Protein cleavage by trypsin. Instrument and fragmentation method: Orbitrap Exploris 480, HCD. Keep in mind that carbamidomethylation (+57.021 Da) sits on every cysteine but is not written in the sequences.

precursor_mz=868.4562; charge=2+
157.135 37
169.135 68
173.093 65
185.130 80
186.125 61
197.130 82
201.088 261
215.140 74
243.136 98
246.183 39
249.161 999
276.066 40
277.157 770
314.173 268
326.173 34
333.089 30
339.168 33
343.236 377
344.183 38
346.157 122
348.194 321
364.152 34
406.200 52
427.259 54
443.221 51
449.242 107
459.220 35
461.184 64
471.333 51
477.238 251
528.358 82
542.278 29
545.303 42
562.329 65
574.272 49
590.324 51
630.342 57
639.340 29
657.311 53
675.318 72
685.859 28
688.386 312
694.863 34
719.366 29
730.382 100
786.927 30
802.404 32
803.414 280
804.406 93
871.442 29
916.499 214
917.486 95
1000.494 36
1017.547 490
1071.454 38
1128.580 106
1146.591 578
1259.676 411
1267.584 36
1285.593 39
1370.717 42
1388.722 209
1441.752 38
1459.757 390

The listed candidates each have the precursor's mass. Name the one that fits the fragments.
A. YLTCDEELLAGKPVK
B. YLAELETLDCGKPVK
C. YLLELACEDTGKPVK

YLAELETLDCGKPVK (B). b and y ions matched: 8 for A, 21 for B and 8 for C.

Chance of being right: 99%
Assignments: 249.161 = a(2) | 277.157 = b(2) | 1146.591 = y(10) | 1017.547 = y(9) | 1259.676 = y(11) | 1459.757 = y(13) | 343.236 = y(3) | 348.194 = b(3) | 688.386 = y(6) | 803.414 = y(7) | 314.173 = int(LAE) | 201.088 = int(AE) | 477.238 = b(4) | 916.499 = y(8) | 1388.722 = y(12) | 346.157 = int(CGK) | 449.242 = a(4) | 1128.580 = y(10)-18 | 730.382 = y(13)^2 | 243.136 = int(EL) | 197.130 = int(PV) | 528.358 = y(5) | 185.130 = int(LA) | 215.140 = int(TL) | 169.135 = int(PV-28) | 562.329 = a(5) | 173.093 = int(AE-28) | 461.184 = int(DCGK) | 186.125 = int(GK) | 630.342 = y(11)^2 | 427.259 = int(LAEL) | 471.333 = y(4) | 590.324 = b(5) | 1370.717 = y(12)-18 | 276.066 = int(DC) | 246.183 = y(2) | 344.183 = int(LET) | 1441.752 = y(13)-18 | 157.135 = int(LA-28) | 326.173 = int(LET-18) | 694.863 = y(12)^2 | 802.404 = b(7)-18 | 786.927 = y(14)^2 | 333.089 = int(DCG) | 719.366 = b(6) | 685.859 = y(12)-18^2